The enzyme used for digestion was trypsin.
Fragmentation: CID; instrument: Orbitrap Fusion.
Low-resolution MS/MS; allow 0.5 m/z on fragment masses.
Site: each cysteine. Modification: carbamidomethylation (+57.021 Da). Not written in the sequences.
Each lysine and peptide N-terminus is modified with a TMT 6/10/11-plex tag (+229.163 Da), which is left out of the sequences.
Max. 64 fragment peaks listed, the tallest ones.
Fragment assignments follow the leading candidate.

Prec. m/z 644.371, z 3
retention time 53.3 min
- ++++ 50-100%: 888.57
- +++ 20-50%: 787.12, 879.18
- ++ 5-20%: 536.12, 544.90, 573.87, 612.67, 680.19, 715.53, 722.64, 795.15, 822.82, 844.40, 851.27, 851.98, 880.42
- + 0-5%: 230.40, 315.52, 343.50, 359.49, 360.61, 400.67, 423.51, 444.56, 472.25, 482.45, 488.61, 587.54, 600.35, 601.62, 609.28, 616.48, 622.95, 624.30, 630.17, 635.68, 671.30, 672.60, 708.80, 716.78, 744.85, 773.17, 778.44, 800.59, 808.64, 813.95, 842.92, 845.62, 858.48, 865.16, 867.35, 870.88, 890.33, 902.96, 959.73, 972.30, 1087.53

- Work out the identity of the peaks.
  {"359.49": "y3 +AIR", "609.28": "y8^2+", "680.19": "y10^2+ +AA", "744.85": "y11^2+ +E", "795.15": "y12^2+ +T", "343.50": "b1 +L", "715.53": "b5", "844.40": "b6 +E", "722.64": "b9^2+ +QNK", "787.12": "b10^2+ +E", "822.82": "b11^2+ +A", "879.18": "b12^2+ +I", "616.48": "a4", "360.61": "y3 M+1"}

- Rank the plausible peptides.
  LTEAAEQNKEAIR
Reliability: near certain